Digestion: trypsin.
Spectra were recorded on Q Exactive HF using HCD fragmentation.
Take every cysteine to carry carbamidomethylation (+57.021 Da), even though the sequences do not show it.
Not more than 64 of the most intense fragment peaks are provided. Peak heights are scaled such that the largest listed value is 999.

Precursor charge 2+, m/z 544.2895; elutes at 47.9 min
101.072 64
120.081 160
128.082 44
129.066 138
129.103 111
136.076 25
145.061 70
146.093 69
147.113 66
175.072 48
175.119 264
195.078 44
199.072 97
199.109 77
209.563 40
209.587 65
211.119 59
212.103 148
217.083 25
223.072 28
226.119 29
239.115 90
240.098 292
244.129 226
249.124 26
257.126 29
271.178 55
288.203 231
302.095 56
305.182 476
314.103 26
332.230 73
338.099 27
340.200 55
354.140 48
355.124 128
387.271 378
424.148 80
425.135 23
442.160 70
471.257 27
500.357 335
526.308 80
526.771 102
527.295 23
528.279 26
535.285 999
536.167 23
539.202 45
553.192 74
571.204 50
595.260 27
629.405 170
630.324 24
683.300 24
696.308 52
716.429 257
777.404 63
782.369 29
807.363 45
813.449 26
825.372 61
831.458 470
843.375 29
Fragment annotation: 175.12 is y1, 288.20 is y2, 387.27 is y3, 500.36 is y4, 629.41 is y5, 716.43 is y6, 831.46 is y7, 257.13 is b2, 271.18 is y2-NH3, 813.45 is y7-H2O, 471.26 is y8-H2O^2, 239.12 is b2-H2O, 240.10 is b2-NH3, 354.14 is b3-H2O, 355.12 is b3-NH3, 442.16 is b4-NH3, 571.20 is b5-NH3, 683.30 is b6-H2O, 782.37 is b7-H2O, 101.07 is a1, 535.29 is precursor-H2O^2, 199.07 is int SE-H2O, 217.08 is int SE
What it could be:
- QQDSEIVIR, probability 99%
Molecular formula: C45H78N14O17 | Bond coverage: 7 of 8 | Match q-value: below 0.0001 | Observed mass: 1086.564 Da